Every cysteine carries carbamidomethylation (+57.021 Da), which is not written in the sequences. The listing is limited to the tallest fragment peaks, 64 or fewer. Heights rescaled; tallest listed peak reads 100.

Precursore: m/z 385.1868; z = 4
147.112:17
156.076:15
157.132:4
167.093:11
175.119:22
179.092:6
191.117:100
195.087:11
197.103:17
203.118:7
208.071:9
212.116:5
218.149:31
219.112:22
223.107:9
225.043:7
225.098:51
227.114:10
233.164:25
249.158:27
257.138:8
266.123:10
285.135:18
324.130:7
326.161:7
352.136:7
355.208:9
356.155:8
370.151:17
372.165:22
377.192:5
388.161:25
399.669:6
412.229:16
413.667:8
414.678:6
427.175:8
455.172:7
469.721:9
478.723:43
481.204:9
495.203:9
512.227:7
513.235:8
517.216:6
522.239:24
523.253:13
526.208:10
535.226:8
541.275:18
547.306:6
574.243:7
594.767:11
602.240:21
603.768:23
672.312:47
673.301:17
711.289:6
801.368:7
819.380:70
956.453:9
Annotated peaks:
  147.112 y1
  167.093 internal GH-CO
  191.117 a2
  195.087 internal GH
  197.103 internal SH-CO
  218.149 y2
  219.112 b2
  225.098 internal SH
  257.138 internal HF-CO
  266.123 internal GHA
  285.135 internal HF
  324.130 internal EGH
  355.208 y3
  370.151 internal YSH-H2O
  372.165 internal SHF
  388.161 internal YSH
  412.229 y4
  455.172 internal MEGH
  469.721 y8-H2O++
  478.723 y8++
  513.235 y9-H2O++
  522.239 y9++
  535.226 internal YSHF
  541.275 y5
  594.767 y10-H2O++
  603.768 y10++
  672.312 y6
  801.368 y7-H2O
  819.380 y7
Peptide: AFLYSHFMEGHAK, 99%
Calculated mass: 1536.7184 Da | Bond coverage: 11 of 12 | Order taken from the database: A1-F2

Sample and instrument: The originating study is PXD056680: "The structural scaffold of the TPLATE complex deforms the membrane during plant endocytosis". Species sampled: Arabidopsis thaliana. The protein sample was treated with trypsin for digestion.